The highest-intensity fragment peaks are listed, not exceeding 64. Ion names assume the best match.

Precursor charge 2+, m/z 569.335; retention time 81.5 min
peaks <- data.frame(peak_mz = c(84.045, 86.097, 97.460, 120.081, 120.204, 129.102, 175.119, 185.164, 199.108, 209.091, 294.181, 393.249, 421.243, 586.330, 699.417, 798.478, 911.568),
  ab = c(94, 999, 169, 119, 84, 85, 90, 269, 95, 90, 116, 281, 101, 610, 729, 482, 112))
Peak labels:
175.12,y1 +R
586.33,y5
699.42,y6 +I
798.48,y7 +V
911.57,y8 +I
209.09,b2-H2O
421.24,b4-H2O
199.11,a2
84.05,immonium E-H2O
86.10,immonium L/I
Potential peptides:
#1 EPIVISNIPR, probability 99%
Intensity explained: 75%
Protein match: Isocitrate dehydrogenase [NADP] (CHLRE_04g214500v5, A0A2K3DTT8)
Location: 141-150
Precursor neutral mass: 1136.655 Da

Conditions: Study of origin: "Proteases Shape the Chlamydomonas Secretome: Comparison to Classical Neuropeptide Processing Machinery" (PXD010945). The sample was sourced from Chlamydomonas reinhardtii. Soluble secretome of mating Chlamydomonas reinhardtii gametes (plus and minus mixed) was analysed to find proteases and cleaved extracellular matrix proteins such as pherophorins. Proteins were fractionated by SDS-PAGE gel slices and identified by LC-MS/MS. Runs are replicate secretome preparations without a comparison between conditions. Conditions of this sample: material: soluble secretome of mating gametes; extract: SDS-PAGE gel slice, tryptic digest. Proteins were digested with trypsin. The measurements were made on Orbitrap Fusion.